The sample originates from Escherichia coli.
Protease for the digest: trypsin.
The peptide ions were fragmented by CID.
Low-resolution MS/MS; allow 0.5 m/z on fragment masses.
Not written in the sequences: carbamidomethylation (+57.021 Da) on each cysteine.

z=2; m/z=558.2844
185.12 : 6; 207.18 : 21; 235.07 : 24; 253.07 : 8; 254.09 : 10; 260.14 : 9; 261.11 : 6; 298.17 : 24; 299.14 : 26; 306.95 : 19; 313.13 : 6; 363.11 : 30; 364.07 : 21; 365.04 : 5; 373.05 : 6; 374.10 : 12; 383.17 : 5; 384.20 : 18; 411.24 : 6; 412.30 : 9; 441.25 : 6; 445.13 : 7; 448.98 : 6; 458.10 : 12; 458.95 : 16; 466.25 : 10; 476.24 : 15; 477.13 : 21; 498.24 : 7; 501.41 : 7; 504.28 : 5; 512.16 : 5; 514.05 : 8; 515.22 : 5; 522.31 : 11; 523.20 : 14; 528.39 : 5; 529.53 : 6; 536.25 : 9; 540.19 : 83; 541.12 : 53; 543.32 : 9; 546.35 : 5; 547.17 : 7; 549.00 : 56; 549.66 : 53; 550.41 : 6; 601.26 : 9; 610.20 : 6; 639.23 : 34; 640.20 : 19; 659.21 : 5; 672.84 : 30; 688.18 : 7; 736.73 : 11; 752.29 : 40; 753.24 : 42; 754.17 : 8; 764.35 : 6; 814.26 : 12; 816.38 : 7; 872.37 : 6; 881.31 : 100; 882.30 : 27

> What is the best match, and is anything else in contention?
AYELYLSEK 0.99

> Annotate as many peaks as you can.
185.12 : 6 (n/a); 207.18 : 21 (n/a); 235.07 : 24 (b2); 253.07 : 8 (n/a); 254.09 : 10 (n/a); 260.14 : 9 (n/a); 261.11 : 6 (n/a); 298.17 : 24 (n/a); 299.14 : 26 (n/a); 306.95 : 19 (n/a); 313.13 : 6 (n/a); 363.11 : 30 (y3); 364.07 : 21 (b3); 365.04 : 5 (b3 iso1); 373.05 : 6 (n/a); 374.10 : 12 (n/a); 383.17 : 5 (n/a); 384.20 : 18 (n/a); 411.24 : 6 (n/a); 412.30 : 9 (n/a); 441.25 : 6 (y7^2); 445.13 : 7 (n/a); 448.98 : 6 (n/a); 458.10 : 12 (n/a); 458.95 : 16 (n/a); 466.25 : 10 (n/a); 476.24 : 15 (y4); 477.13 : 21 (b4); 498.24 : 7 (n/a); 501.41 : 7 (n/a); 504.28 : 5 (n/a); 512.16 : 5 (n/a); 514.05 : 8 (n/a); 515.22 : 5 (n/a); 522.31 : 11 (n/a); 523.20 : 14 (n/a); 528.39 : 5 (n/a); 529.53 : 6 (n/a); 536.25 : 9 (n/a); 540.19 : 83 (n/a); 541.12 : 53 (n/a); 543.32 : 9 (n/a); 546.35 : 5 (n/a); 547.17 : 7 (n/a); 549.00 : 56 (p-18^2); 549.66 : 53 (n/a); 550.41 : 6 (n/a); 601.26 : 9 (n/a); 610.20 : 6 (n/a); 639.23 : 34 (y5); 640.20 : 19 (n/a); 659.21 : 5 (n/a); 672.84 : 30 (n/a); 688.18 : 7 (n/a); 736.73 : 11 (n/a); 752.29 : 40 (y6); 753.24 : 42 (b6); 754.17 : 8 (b6 iso1); 764.35 : 6 (n/a); 814.26 : 12 (n/a); 816.38 : 7 (n/a); 872.37 : 6 (n/a); 881.31 : 100 (y7); 882.30 : 27 (y7 iso1)

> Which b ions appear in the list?
b2, b3, b4 and b6.